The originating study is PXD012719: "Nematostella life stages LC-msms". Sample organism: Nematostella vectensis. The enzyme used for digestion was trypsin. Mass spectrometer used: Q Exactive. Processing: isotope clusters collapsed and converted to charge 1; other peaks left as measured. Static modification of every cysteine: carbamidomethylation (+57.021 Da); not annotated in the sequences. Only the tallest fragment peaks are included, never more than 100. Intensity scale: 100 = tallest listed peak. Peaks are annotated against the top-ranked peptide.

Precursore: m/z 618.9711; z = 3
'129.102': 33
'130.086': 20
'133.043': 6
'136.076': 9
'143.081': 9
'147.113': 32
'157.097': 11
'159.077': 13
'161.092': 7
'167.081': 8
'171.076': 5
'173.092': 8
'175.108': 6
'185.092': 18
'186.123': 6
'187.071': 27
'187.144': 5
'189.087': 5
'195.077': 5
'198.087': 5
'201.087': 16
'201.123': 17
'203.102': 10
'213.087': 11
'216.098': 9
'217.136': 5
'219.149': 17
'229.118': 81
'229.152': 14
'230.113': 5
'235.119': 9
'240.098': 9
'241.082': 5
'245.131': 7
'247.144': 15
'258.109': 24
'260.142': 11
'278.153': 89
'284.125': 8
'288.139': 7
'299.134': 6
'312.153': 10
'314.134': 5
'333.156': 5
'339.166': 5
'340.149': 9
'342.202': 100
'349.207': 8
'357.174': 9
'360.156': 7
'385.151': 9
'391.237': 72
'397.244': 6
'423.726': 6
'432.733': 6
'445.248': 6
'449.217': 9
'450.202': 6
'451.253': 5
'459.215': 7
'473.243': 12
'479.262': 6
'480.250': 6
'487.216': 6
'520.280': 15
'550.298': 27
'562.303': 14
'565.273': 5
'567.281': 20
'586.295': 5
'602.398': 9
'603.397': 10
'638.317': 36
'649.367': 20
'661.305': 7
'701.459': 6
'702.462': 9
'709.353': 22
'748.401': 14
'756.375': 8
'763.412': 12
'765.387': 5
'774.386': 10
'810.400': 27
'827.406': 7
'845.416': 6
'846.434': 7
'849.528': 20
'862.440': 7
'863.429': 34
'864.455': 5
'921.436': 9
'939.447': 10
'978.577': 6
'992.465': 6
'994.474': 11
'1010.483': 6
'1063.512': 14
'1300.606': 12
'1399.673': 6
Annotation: 129.102 (y1-18), 130.086 (y1-17), 147.113 (y1), 175.108 (y3^2), 185.092 (b2-18), 203.102 (b2), 230.113 (internal AAS), 314.134 (b3-18), 349.207 (y3), 480.250 (y4), 567.281 (y5), 638.317 (y6), 661.305 (b6), 709.353 (y7), 756.375 (b7-18), 774.386 (b7), 810.400 (y8), 827.406 (b8-18), 845.416 (b8), 921.436 (y9-18), 939.447 (y9), 992.465 (y10-18), 1010.483 (y10), 1063.512 (y11-18)
Suggested sequence: TTELDTLAAETAASMTTK (almost certain, 99%)
Modified residues: none; Calculated mass: 1853.8928 Da; Matched intensity: 24%; Backbone bonds with an ion: 12 of 17; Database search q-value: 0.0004; Protein: Ribonucleoside-diphosphate reductase (NEMVEDRAFT_v1g158066, A7RFW8); Taxon: Nematostella vectensis; Order not fixed by the main ion series: E3-T6